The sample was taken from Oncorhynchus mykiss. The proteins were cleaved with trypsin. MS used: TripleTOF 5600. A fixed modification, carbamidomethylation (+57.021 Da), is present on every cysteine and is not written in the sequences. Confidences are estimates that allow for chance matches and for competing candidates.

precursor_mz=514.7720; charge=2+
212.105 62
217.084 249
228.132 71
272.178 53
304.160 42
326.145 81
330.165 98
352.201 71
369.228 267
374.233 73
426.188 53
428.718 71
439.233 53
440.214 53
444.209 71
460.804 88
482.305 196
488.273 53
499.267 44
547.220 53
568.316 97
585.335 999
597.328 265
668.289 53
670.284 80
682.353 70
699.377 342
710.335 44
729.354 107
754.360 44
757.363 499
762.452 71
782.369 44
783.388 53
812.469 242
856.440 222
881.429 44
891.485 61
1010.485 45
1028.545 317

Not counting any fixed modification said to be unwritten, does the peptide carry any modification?
None.

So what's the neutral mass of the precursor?
1027.529 Da, which is the difference m/z − 1.00728 multiplied by 2.

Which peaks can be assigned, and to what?
585.335 y5, 699.377 y6 +N, 812.469 y7 +L, 217.084 b2 +TD, 330.165 b3 +L, 444.209 b4 +N, 568.316 y5-NH3, 682.353 y6-NH3, 212.105 int. NP, 228.132 int. LN, 326.145 int. NPN, 440.214 int. DLNP

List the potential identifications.
TDLNPNNLK, firm, 99%

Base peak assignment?
The ion y5 accounts for m/z 585.335: the last 5 residues (PNNLK), charge 1+.

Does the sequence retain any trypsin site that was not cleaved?
The peptide contains none.

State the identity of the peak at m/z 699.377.
The m/z 699.377 peak is y6, meaning the last 6 residues (NPNNLK), charge 1+.